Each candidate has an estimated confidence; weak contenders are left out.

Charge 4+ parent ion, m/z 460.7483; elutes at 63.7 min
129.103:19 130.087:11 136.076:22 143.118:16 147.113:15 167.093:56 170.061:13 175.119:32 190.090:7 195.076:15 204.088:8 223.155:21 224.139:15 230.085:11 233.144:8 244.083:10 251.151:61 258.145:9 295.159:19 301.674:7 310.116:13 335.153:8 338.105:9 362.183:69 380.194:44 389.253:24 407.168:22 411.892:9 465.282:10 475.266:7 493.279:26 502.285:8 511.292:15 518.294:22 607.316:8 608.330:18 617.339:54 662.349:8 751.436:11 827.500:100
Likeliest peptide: HLEINPDH(+57.02)PIVETLR
Confidence: strong
PTMs: carbamidomethylation on H8 | Share of listed intensity explained: 68% | Backbone bonds with an ion: 9 of 14 | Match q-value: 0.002 | From protein: Heat shock protein HSP 90-beta (HSP90AB1, P08238) | Measured neutral mass: 1838.964 Da | Residues whose order the peaks leave open: H1-L2, P6-D7, P9-V11, T13-L14
Peak labels: 175.119 = y1, 389.253 = y3, 518.294 = y4, 827.500 = y7, 511.292 = y8++, 617.339 = y10++, 411.892 = y10+++, 251.151 = b2, 380.194 = b3, 493.279 = b4, 607.316 = b5, 502.285 = y8-H2O++, 608.330 = y10-H2O++, 362.183 = b3-H2O, 475.266 = b4-H2O, 295.159 = b5-H2O++, 223.155 = a2, 465.282 = a4, 310.116 = DH(+57.02) internal, 407.168 = PDH(+57.02) internal

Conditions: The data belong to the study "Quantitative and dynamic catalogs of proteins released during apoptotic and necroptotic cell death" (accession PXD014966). The sample analysed here came from Homo sapiens. The sample: time: 7 h; method: label-free. Proteins were subjected to digestion with trypsin. Note that fragmentation was by HCD.